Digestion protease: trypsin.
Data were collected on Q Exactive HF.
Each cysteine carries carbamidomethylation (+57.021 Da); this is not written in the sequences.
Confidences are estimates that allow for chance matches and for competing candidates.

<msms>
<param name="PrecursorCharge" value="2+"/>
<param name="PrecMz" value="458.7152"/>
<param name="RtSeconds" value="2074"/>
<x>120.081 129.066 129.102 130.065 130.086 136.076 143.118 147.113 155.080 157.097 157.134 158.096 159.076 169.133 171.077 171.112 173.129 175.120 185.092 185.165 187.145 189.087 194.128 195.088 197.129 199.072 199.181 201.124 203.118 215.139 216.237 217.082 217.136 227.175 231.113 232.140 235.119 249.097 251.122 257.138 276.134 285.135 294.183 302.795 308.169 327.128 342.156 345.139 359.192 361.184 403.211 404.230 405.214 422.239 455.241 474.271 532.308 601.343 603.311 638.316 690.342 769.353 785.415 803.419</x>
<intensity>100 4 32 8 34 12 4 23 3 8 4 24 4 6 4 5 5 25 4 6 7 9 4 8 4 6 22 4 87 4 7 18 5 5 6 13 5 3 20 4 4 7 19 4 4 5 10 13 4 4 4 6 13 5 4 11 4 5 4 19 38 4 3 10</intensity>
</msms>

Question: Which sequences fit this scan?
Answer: FMSEQFK
Est. probability: 95%

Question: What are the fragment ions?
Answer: {"imm. F": 120.081, "y1-H2O": 129.102, "y1-NH3": 130.086, "y1": 147.113, "a2": 251.122, "y2": 294.183, "int(SEQ-H2O)": 327.128, "int(SEQ)": 345.139, "y3-H2O": 404.230, "y3-NH3": 405.214, "y3": 422.239, "y5": 638.316, "y6": 769.353}

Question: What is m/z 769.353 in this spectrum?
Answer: The annotation at m/z 769.353 is y6, which stands for the last 6 residues (MSEQFK), charge 1+.